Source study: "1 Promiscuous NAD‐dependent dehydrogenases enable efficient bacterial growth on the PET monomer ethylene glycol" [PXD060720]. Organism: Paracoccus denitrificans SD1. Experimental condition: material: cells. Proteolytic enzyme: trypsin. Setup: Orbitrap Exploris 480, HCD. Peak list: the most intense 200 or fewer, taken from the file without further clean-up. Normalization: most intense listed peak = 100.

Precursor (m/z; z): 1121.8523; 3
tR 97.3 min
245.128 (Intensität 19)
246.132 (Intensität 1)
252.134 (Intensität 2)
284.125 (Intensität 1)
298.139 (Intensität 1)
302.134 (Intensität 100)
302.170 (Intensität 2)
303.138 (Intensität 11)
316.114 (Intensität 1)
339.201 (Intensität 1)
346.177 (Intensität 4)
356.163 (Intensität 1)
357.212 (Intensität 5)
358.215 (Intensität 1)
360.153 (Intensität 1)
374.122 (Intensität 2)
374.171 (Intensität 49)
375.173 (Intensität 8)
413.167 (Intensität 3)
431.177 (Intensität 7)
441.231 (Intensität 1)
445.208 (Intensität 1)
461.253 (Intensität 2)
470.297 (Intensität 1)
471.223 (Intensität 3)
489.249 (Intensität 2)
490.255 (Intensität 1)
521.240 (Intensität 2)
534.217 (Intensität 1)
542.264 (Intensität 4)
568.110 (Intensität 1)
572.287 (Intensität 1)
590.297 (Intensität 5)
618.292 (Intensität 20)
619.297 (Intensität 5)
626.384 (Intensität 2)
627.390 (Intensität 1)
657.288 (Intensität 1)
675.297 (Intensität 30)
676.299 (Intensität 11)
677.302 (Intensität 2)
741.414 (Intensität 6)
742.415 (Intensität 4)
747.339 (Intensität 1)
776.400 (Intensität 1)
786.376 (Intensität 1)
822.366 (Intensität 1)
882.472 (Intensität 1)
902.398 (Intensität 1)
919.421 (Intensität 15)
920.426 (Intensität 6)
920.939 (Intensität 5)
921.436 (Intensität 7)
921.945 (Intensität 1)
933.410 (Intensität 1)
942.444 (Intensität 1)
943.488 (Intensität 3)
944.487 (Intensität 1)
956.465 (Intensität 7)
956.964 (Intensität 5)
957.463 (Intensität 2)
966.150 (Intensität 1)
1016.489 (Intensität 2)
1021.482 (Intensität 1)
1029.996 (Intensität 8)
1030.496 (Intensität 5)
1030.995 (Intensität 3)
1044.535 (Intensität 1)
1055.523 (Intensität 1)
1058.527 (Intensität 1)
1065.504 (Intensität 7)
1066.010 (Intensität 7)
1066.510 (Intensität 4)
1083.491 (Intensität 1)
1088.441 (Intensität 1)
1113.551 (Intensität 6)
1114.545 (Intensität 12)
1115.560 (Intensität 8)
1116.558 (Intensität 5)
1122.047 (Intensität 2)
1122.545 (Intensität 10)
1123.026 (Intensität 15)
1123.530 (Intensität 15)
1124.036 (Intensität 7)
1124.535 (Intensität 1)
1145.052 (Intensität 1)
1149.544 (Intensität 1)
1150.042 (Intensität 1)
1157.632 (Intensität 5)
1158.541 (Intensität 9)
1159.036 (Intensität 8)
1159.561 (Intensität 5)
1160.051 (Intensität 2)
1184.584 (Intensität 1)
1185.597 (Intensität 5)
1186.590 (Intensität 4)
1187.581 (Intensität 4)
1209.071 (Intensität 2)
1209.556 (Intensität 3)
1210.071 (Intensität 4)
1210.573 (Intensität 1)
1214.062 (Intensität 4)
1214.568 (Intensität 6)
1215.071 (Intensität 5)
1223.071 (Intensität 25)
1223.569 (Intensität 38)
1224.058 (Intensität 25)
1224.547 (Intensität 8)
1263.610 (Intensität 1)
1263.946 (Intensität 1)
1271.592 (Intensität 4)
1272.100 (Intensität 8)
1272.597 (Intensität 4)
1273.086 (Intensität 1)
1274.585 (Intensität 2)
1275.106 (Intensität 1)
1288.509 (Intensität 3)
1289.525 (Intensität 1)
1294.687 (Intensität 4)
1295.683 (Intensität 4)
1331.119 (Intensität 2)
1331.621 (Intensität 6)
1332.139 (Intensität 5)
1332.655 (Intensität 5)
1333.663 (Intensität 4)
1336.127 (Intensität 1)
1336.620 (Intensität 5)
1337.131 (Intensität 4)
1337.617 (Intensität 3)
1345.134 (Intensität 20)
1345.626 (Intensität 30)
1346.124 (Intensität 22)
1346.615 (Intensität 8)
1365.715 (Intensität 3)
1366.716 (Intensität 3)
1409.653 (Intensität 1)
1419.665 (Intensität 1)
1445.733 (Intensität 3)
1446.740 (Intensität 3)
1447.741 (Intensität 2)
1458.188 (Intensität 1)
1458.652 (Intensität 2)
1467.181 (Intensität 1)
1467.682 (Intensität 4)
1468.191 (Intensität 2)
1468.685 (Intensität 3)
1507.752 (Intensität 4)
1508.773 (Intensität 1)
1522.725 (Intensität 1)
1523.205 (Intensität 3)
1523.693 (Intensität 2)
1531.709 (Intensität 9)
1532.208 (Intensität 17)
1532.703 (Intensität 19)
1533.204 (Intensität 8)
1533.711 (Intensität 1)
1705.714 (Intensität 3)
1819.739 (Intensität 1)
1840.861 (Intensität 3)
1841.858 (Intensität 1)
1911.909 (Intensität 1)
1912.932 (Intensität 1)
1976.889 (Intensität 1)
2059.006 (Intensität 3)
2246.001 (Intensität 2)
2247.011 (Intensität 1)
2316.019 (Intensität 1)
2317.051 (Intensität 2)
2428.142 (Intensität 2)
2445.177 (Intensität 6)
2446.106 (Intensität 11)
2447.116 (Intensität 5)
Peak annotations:
internal-PF	245.13
internal-PF M+1	246.13
y3-H2O+	284.13
internal-AEP	298.14
y3+	302.13
y3+ M+1	303.14
internal-DAE	316.11
b3-H2O+	339.20
internal-EPF-H2O	356.16
b3+	357.21
b3+ M+1	358.22
internal-EPF	374.17
internal-EPF M+1	375.17
y4-H2O+	413.17
y4+	431.18
internal-AEPF	445.21
b4+	470.30
internal-EPFP	471.22
internal-PFPF	489.25
internal-PFPF M+1	490.26
internal-FPFE	521.24
internal-PFEPA	542.26
internal-PFPFE	618.29
internal-PFPFE M+1	619.30
b6+	626.38
b6+ M+1	627.39
y6-H2O+	657.29
y6+	675.30
y6+ M+1	676.30
y6+ M+2	677.30
b7+	741.41
b7+ M+1	742.42
b15++	776.40
y7+	822.37
y8+	919.42
y8+ M+1	920.43
b18++	920.94
b18++ M+1	921.44
b18++ M+2	921.95
b9+	943.49
b9+ M+1	944.49
b19++	956.47
b19++ M+1	956.96
b19++ M+2	957.46
b20-NH3++	1021.48
b20++	1030.00
b20++ M+1	1030.50
b20++ M+2	1031.00
b10+	1044.54
b21++	1065.50
b21++ M+1	1066.01
b21++ M+2	1066.51
b23-H2O++	1149.54
b23-H2O++ M+1	1150.04
b11+	1157.63
b23++	1158.54
b23++ M+1	1159.04
b24-H2O++	1214.06
b24-H2O++ M+1	1214.57
b24-H2O++ M+2	1215.07
b24++	1223.07
b24++ M+1	1223.57
b25++	1271.59
b25++ M+1	1272.10
b25++ M+2	1272.60
b12+	1294.69
b12+ M+1	1295.68
b26-H2O++	1336.13
b26-NH3++	1336.62
b26-NH3++ M+1	1337.13
b26++	1345.13
b26++ M+1	1345.63
b26++ M+2	1346.12
b26++ M+3	1346.62
b13+	1365.72
b13+ M+1	1366.72
b28-H2O++	1458.19
b28-NH3++	1458.65
b28++	1467.18
b28++ M+1	1467.68
b28++ M+2	1468.19
b28++ M+3	1468.69
b29-H2O++	1522.73
b29-NH3++	1523.21
b29++	1531.71
b29++ M+1	1532.21
b29++ M+2	1532.70
b29++ M+3	1533.20
b18+	1840.86
b18+ M+1	1841.86
b19+	1911.91
b20+	2059.01
Putative peptide: KLDLGVDMATIHAGESSDAFADAEPFPFEPAD
Match confidence: secure
Modified residues: none
Mass error: +1.8 ppm
Backbone bonds with an ion: 20 of 31
Source protein: Penicillin amidase, Cysteine peptidase, MEROPS family C59 (Pden_0911, A1B0H8)
Taxon: Paracoccus denitrificans
Precursor neutral mass: 3362.535 Da
Order not fixed by the main ion series: K1-D3, G5-V6, M8-A9, G14-E15, S16-D18, D22-A23, P27-F28, P30-D32